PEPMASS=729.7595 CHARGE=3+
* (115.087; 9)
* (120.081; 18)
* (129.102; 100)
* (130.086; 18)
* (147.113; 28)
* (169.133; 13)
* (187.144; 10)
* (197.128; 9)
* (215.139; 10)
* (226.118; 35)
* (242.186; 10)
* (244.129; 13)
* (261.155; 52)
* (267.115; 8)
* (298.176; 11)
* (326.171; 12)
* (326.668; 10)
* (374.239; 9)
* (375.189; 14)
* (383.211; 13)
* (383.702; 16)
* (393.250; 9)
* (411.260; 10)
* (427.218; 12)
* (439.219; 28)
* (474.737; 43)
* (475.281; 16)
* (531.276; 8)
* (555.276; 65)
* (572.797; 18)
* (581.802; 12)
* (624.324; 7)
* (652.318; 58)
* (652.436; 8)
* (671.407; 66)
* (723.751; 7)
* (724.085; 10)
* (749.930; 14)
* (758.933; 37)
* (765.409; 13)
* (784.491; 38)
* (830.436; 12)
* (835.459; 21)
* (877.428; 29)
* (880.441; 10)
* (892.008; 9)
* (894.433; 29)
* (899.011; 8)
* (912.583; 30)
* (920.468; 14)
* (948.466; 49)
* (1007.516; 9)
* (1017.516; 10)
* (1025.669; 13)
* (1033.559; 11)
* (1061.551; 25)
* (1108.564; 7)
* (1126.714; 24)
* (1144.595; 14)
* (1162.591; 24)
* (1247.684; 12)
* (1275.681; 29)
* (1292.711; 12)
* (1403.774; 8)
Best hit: FRYGGAPQALTLKLPVTINK
Estimated confidence: near certain, 99%
PTMs: none
Molecular formula: C102H167N27O26
Precursor error: -0.4 ppm
Intensity explained: 77%
Bonds covered: 13 of 19
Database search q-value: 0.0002
Protein: AP-2 complex subunit alpha-1 (AP2A1, O95782)
Observed mass: 2186.257 Da
Residues the ladder does not order: F1-A6, P15-V16
Fragment assignments:
120.081 → imm F
129.102 → y(1)-H2O
130.086 → y(1)-NH3
147.113 → y(1)
169.133 → PV-CO internal
187.144 → LT-CO internal
197.128 → PV internal
215.139 → LT internal
226.118 → PQ internal
242.186 → LK internal
244.129 → y(2)-NH3
261.155 → y(2)
298.176 → PVT internal
374.239 → y(3)
375.189 → b(7)++
411.260 → LPVT internal
439.219 → b(8)++
474.737 → b(9)++
475.281 → y(4)
531.276 → b(10)++
572.797 → b(11)-H2O++
581.802 → b(11)++
624.324 → a(6)
652.318 → b(6)
671.407 → y(6)
723.751 → parent-H2O+++
724.085 → parent-NH3+++
749.930 → b(14)-H2O++
758.933 → b(14)++
784.491 → y(7)
877.428 → b(8)
899.011 → b(17)-NH3++
912.583 → y(8)
920.468 → a(9)
948.466 → b(9)
1025.669 → y(9)
1033.559 → a(10)
1061.551 → b(10)
1126.714 → y(10)
1144.595 → b(11)-H2O
1162.591 → b(11)
1247.684 → a(12)
1275.681 → b(12)
1403.774 → b(13)

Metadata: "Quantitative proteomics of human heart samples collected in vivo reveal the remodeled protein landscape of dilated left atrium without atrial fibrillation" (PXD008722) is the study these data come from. Origin (species): Homo sapiens. Protein digestion was performed with trypsin. These are HCD spectra acquired on Q Exactive.